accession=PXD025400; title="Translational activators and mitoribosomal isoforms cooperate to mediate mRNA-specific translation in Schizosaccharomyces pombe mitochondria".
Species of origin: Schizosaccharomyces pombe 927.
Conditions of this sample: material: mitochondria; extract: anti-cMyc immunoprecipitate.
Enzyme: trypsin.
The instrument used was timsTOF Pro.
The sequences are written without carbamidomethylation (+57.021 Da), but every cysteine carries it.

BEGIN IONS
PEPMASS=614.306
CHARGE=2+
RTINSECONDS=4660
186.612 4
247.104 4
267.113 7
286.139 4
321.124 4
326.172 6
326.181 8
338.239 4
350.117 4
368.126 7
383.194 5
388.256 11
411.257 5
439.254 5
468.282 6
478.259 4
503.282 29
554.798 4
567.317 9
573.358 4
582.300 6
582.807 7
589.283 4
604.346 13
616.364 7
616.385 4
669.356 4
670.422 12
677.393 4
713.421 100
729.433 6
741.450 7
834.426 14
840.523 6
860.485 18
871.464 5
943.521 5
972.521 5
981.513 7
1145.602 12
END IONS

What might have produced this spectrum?
GYM(ox)FPLDLGAK
ID confidence: 99%

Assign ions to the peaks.
mz,ion
286.139,int DLG
326.172,int PLD
350.117,b3-H2O
368.126,b3
388.256,y4
439.254,int PLDL
503.282,y5
567.317,int PLDLGA
616.364,y6
713.421,y7
860.485,y8
943.521,y9-CH4SO

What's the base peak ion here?
Peak at m/z 713.421, assigned y7: the last 7 residues (PLDLGAK), charge 1+.

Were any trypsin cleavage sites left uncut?
Missed cleavages: none.

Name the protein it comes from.
Putative D-lactate dehydrogenase C713.03, mitochondrial (SPBC713.03, Q9C1X2), residues 182 to 192.